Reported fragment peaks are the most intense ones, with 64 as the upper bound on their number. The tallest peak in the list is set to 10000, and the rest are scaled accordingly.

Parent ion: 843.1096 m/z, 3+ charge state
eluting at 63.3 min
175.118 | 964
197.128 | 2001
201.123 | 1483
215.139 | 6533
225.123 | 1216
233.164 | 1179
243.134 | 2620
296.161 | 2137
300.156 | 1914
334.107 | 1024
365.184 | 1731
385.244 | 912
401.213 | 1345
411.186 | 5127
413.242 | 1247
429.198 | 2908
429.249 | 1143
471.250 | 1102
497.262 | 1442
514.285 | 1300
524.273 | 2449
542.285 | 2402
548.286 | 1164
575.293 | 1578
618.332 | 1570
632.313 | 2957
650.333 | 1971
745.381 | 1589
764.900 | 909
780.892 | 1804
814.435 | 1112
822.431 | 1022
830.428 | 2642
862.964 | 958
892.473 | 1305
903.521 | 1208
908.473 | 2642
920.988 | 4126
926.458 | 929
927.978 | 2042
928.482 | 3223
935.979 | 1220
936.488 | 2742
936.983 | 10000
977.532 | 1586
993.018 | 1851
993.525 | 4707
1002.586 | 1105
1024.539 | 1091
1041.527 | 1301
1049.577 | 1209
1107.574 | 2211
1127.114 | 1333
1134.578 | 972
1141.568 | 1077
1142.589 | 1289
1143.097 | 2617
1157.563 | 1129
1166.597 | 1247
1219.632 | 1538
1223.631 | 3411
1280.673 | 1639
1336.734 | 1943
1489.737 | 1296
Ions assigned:
175.118  y1
650.333  y5
780.892  y14^2
830.428  y15^2
908.473  y17^2
936.983  y18^2
993.525  y19^2
1107.574  y21^2
1143.097  y22^2
243.134  b2
429.198  b4
542.285  b5
575.293  y4-H2O
632.313  y5-H2O
1157.563  y10-H2O
927.978  y18-H2O^2
1134.578  y22-NH3^2
225.123  b2-H2O
296.161  b3-H2O
411.186  b4-H2O
524.273  b5-H2O
215.139  a2
514.285  a5
201.123  int. IS
300.156  int. LAD
413.242  int. LADL
928.482  y18-H2O^2 M+1
Best match: ELADLLGGVVGATRPAIEDGW[+31.9898]ISR
Confidence: very low, 30%
Observed mass: 2526.307 Da

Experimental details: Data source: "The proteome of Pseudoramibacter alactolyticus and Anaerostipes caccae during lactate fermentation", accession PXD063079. The study's record names Anaerostipes caccae and Pseudoramibacter alactolyticus. Conditions of this sample: material: cells; time: mid-exponential phase. Cleavage enzyme: trypsin. The fragmentation method was HCD, and the measurements were made on Q Exactive.